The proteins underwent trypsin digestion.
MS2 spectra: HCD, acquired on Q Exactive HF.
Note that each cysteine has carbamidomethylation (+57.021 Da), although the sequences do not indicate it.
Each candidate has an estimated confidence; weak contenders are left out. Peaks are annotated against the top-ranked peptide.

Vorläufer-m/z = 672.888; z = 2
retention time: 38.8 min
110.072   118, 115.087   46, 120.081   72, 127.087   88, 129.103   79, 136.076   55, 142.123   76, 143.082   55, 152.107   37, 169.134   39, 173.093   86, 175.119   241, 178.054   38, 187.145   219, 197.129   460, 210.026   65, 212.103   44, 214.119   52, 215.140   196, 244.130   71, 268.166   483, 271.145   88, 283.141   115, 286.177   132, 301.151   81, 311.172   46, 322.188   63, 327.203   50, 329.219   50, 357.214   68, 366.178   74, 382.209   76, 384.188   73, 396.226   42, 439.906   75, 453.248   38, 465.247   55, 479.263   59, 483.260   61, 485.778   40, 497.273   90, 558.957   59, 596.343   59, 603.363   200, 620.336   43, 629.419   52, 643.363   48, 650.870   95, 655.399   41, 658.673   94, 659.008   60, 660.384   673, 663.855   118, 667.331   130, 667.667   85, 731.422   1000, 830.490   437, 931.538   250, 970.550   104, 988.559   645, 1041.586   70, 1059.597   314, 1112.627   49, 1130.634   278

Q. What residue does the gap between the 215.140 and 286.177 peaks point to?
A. With a residue mass of 71.037, alanine (A) matches the gap of 71.037.

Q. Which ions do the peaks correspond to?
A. 175.119 (y(1)) | 322.188 (y(2)) | 603.363 (y(5)) | 660.384 (y(6)) | 731.422 (y(7)) | 830.490 (y(8)) | 931.538 (y(9)) | 988.559 (y(10)) | 1059.597 (y(11)) | 1130.634 (y(12)) | 215.140 (b(2)) | 286.177 (b(3)) | 357.214 (b(4)) | 643.363 (y(6)-NH3) | 970.550 (y(10)-H2O) | 485.778 (y(10)-H2O++) | 1041.586 (y(11)-H2O) | 1112.627 (y(12)-H2O) | 197.129 (b(2)-H2O) | 268.166 (b(3)-H2O) | 396.226 (b(5)-H2O) | 497.273 (b(6)-H2O) | 596.343 (b(7)-H2O) | 187.145 (a(2)) | 329.219 (a(4)) | 115.087 (internal AA-CO) | 143.082 (internal AA) | 173.093 (internal TA) | 244.130 (internal TAA) | 301.151 (internal TAAG) | 120.081 (imm(F))

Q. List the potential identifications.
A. LTAAGTVAGPALFR
How sure: 99%

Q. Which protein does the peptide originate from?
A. Multicopper oxidase (NITINOP_1014, A0A0S4KPR2), residues 819 to 832.